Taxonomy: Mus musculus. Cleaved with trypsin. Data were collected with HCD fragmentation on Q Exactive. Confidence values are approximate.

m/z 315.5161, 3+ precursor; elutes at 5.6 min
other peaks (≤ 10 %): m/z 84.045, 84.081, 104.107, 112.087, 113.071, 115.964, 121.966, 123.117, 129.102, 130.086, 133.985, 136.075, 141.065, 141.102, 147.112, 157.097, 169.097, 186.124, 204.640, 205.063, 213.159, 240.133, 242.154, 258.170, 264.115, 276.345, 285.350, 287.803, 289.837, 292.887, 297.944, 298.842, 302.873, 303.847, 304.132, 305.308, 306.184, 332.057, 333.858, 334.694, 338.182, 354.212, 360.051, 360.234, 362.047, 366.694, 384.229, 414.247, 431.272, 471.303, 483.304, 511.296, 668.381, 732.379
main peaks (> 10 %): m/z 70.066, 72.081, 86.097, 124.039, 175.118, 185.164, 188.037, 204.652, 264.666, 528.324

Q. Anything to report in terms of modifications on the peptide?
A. Affirmative: oxidation on M4 and carbamidomethylation on K7.

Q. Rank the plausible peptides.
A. LVGM(+15.99)PAK(+57.02)R (high)

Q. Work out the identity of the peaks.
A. 70.066 imm(P), 72.081 imm(V), 86.097 imm(L/I), 112.087 imm(R-17), 129.102 internal VG-28, 141.102 internal PA-28, 157.097 internal VG, 169.097 internal PA, 175.118 y(1), 185.164 a(2), 205.063 internal GM(+15.99), 213.159 b(2), 264.666 y(4)^2, 304.132 internal VGM(+15.99), 306.184 y(5)-64^2, 334.694 y(6)-64^2, 338.182 y(5)^2, 354.212 internal PAK(+57.02), 360.234 y(2), 366.694 y(6)^2, 414.247 y(3)-17, 431.272 y(3), 511.296 y(4)-17, 528.324 y(4), 668.381 y(6)-64, 732.379 y(6)

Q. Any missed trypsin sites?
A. No missed sites.

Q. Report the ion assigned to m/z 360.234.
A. The signal at m/z 360.234 corresponds to y(2), namely the last 2 residues (KR), charge 1+.

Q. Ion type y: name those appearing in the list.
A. y1, y2, y3, y4, y5 and y6.